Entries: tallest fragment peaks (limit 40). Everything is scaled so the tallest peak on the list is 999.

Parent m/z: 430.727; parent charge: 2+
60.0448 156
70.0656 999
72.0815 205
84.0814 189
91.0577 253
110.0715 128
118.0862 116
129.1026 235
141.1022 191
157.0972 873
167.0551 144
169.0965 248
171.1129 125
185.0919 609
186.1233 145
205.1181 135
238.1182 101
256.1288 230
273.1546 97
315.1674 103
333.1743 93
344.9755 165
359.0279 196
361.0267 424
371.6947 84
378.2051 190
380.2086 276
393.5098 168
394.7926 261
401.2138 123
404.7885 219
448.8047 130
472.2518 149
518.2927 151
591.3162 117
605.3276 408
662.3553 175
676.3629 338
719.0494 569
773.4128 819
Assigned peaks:
y1	118.09
y2	205.12
y3	333.17
y5	518.29
y6	605.33
y7	676.36
y8	773.41
b2	185.09
b3	256.13
y3-H2O	315.17
y8-H2O++	378.21
b3-H2O	238.12
a1	60.04
a2	157.10
internal-PA-CO	141.10
internal-PA	169.10
internal-GK	186.12
internal-SGK	273.15
internal-SGKQ	401.21
immonium P	70.07
immonium V	72.08
immonium K-NH3	84.08
Putative peptide: SPASGKQSV
Confidence: 0.99
Molecular formula: C35H61N11O14; Monoisotopic mass: 859.4399 Da; Intensity explained: 63%; Bond coverage: 7 of 8; Measured neutral mass: 859.439 Da; Stretches of unproven order: G5-K6

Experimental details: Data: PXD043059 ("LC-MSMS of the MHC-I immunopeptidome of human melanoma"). Species sampled: Homo sapiens. Sample conditions: extract: MHC class I immunoprecipitated peptides. Measurement was carried out with no protease digestion. Spectra were acquired on orbitrap.